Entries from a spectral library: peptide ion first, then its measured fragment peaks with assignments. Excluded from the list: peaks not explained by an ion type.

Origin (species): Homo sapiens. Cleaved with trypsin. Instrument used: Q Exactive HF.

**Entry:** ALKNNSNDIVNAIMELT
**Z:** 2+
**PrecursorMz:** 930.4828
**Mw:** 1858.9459
157.133 (150) [a2]
158.092 (128) [int. NA-CO]
185.129 (157) [b2]
186.087 (252) [int. NA]
214.119 (163) [int. VN]
215.139 (381) [y2-H2O]
217.137 (150) [int. IM-CO]
233.095 (173) [int. ME-CO]
233.149 (427) [y2]
243.132 (199) [int. EL]
245.132 (206) [int. IM]
261.090 (931) [int. ME]
285.155 (190) [int. VNA]
299.171 (311) [int. NAI]
344.181 (131) [y3-H2O]
362.191 (96) [y3]
374.175 (613) [int. IME]
398.240 (94) [int. IVNA]
445.213 (96) [int. AIME]
475.224 (169) [y4-H2O]
493.234 (115) [y4]
592.307 (304) [b11++]
618.821 (107) [b12-H2O++]
619.315 (376) [b12-NH3++]
627.825 (1000) [b12++]
675.858 (103) [b13-NH3++]
684.364 (102) [b13++]
742.381 (134) [b7]
857.409 (252) [b8]
886.438 (102) [y16-NH3++]
953.478 (109) [b9-NH3]
970.495 (322) [b9]
1052.536 (100) [b10-NH3]
1069.563 (297) [b10]
1183.614 (237) [b11]
1237.624 (137) [b12-NH3]
1254.648 (367) [b12]
1350.711 (120) [b13-NH3]
1367.732 (271) [b13]
1627.823 (105) [b15]
1628.814 (116) [b15 isotope]
Confidence: 99%

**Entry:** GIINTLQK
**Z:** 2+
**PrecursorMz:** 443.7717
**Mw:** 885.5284
74.061 (16) [immonium T]
84.045 (32) [immonium Q-NH3]
84.081 (81) [immonium K-NH3]
86.097 (981) [immonium L/I]
101.071 (29) [immonium Q]
129.103 (75) [y1-H2O]
130.086 (47) [y1-NH3]
143.118 (1000) [a2]
147.113 (92) [y1]
171.113 (223) [b2]
187.144 (18) [int. TL-CO]
215.140 (28) [int. TL]
216.098 (35) [int. NT]
228.135 (51) [int. IN]
242.150 (23) [int. LQ]
257.161 (53) [y2-H2O]
258.145 (73) [y2-NH3]
275.172 (103) [y2]
284.197 (16) [b3]
311.171 (32) [int. INT-H2O]
329.182 (76) [int. INT]
343.197 (14) [int. TLQ]
349.715 (17) [y6-H2O++]
350.206 (26) [y6-NH3++]
358.719 (32) [y6++]
388.256 (58) [y3]
457.239 (18) [int. NTLQ]
489.304 (108) [y4]
585.338 (29) [y5-H2O]
586.321 (52) [y5-NH3]
603.347 (284) [y5]
698.421 (23) [y6-H2O]
699.408 (45) [y6-NH3]
716.431 (319) [y6]
Confidence: 99%